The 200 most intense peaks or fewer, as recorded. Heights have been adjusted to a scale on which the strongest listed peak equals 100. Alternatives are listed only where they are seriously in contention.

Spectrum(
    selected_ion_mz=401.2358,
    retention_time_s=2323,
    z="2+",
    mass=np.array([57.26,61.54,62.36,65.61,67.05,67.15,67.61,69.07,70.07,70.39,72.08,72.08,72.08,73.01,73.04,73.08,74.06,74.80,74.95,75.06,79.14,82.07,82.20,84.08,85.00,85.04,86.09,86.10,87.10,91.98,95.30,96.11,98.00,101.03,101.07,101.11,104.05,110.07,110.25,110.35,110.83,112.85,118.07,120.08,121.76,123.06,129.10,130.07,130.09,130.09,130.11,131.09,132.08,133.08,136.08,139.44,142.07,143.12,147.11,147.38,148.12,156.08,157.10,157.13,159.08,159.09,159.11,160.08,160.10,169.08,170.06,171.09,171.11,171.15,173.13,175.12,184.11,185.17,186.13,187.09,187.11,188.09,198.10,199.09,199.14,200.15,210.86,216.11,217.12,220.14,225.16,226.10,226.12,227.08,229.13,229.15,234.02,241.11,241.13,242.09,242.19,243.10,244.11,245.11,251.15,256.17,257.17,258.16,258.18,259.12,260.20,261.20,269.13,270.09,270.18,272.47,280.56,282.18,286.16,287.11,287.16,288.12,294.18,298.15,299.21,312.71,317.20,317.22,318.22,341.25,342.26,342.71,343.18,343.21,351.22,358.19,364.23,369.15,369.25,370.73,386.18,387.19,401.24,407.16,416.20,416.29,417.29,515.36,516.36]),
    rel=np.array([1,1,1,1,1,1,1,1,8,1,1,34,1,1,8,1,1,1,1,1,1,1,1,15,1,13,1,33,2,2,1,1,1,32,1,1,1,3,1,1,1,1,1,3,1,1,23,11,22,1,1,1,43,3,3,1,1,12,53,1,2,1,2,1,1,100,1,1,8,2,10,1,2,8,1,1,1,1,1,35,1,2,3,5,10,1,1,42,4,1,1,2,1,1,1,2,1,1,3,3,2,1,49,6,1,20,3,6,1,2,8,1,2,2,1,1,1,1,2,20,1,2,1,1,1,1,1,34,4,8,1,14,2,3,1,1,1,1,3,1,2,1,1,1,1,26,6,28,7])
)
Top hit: (+43.01)-GWVVGIK
Conf.: strong
Alternative assignments: none found
Modifications: carbamylation on the N-terminus; Calculated monoisotopic mass: 800.4545 Da; Matched intensity: 65%; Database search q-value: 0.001; Residues whose order the peaks leave open: none
Peak labels: 72.08 (imm V), 73.04 (a1), 84.08 (imm K-NH3), 86.10 (imm L/I), 87.10 (imm L/I isotope), 101.03 (b1), 101.11 (imm K), 129.10 (y1-H2O), 130.09 (y1-NH3), 131.09 (y1-NH3 isotope), 143.12 (internal GI-CO), 147.11 (y1), 148.12 (y1 isotope), 157.10 (internal VG), 159.09 (imm W), 160.10 (imm W isotope), 171.11 (internal GI), 171.15 (internal VV-CO), 199.14 (internal VV), 200.15 (internal VV isotope), 242.19 (y2-H2O), 256.17 (internal VVG), 257.17 (internal VVG isotope), 258.16 (internal WV-CO), 258.18 (y5++), 259.12 (a2), 260.20 (y2), 261.20 (y2 isotope), 270.18 (internal VGI), 286.16 (internal WV), 287.11 (b2), 287.16 (internal WV isotope), 288.12 (b2 isotope), 299.21 (y3-H2O), 317.22 (y3), 318.22 (y3 isotope), 342.71 (y6-NH3++), 343.21 (y6-NH3++ isotope), 351.22 (y6++), 358.19 (a3), 369.25 (internal VVGI), 386.18 (b3), 387.19 (b3 isotope), 416.29 (y4), 417.29 (y4 isotope), 515.36 (y5), 516.36 (y5 isotope)

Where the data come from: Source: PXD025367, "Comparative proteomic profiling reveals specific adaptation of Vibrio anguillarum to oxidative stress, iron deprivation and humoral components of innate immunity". The study examines how the fish pathogen Vibrio anguillarum adapts its proteome to conditions mimicking vibriosis: growth phase, oxidative stress, iron limitation and exposure to salmon serum (complement). Cell pellets and secretomes were profiled by label-free proteomics. The sample: organism: Vibrio anguillarum. Digestion was done with trypsin. Note that the data were acquired on Q Exactive with HCD fragmentation.